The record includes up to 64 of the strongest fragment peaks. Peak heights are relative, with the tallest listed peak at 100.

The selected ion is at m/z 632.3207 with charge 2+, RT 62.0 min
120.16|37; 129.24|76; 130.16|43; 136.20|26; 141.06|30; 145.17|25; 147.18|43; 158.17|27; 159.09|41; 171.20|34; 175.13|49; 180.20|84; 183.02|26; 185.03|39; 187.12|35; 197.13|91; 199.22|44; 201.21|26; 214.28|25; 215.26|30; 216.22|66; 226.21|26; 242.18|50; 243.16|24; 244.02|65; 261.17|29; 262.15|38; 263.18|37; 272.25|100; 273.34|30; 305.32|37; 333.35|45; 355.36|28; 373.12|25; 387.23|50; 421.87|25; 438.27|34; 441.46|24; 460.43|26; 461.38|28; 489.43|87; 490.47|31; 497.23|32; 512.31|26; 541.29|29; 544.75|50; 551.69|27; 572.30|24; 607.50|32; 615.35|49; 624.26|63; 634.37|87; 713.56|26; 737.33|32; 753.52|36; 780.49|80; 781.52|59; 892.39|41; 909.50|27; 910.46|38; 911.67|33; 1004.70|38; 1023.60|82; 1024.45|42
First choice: QLLEGFDQSAR (0.99)
PTMs: none
Elemental formula: C54H86N16O19
Calculated monoisotopic mass: 1262.6255 Da
Precursor mass error: +1.1 ppm
Intensity explained: 16%
Cleavages seen: 7 of 10
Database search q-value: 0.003
Protein: Uncharacterized protein (DR_0762, Q9RWA7)
Residues: 75-85
Neutral mass: 1262.627 Da
Marked peaks: immonium F = 120.16 | y1-NH3 = 158.17 | y1 = 175.13 | a2 = 214.28 | b2 = 242.18 | y3 = 333.35 | b3 = 355.36 | y4 = 461.38 | b5 = 541.29 | y7 = 780.49 | y8 = 909.50

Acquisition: Enzyme: trypsin. Fragmentation technique: HCD. Low-resolution MS/MS; allow 0.5 m/z on fragment masses.